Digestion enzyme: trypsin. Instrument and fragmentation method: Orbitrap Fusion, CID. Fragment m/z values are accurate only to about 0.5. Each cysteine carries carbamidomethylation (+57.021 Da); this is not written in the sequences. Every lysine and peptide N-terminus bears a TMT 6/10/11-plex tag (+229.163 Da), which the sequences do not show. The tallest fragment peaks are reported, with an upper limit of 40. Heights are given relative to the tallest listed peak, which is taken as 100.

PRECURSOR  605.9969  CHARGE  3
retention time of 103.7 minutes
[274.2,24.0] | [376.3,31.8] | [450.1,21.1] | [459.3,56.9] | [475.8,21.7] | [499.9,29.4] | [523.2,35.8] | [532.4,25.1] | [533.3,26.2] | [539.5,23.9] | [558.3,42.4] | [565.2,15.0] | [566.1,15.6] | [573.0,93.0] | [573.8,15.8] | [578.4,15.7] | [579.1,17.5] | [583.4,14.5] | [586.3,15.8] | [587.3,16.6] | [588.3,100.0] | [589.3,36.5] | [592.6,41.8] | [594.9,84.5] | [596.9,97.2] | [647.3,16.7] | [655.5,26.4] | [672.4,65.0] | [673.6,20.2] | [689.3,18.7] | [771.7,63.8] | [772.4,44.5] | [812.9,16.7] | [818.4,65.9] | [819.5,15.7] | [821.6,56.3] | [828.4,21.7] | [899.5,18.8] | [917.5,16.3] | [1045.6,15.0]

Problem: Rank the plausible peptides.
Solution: SGDTVEVQVNGNLVR (confident)

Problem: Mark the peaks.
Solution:
mz,ion
274.2,y2
558.3,y5
672.4,y6
899.5,y8
499.9,y9++
689.3,b5
818.4,b6
917.5,b7
459.3,b7++
1045.6,b8
523.2,b8++
573.0,b9++
772.4,b13++
821.6,b14++
450.1,y8++ or b7-H2O++
655.5,y12-H2O++ or y6-NH3
673.6,y6 13C
819.5,b6 13C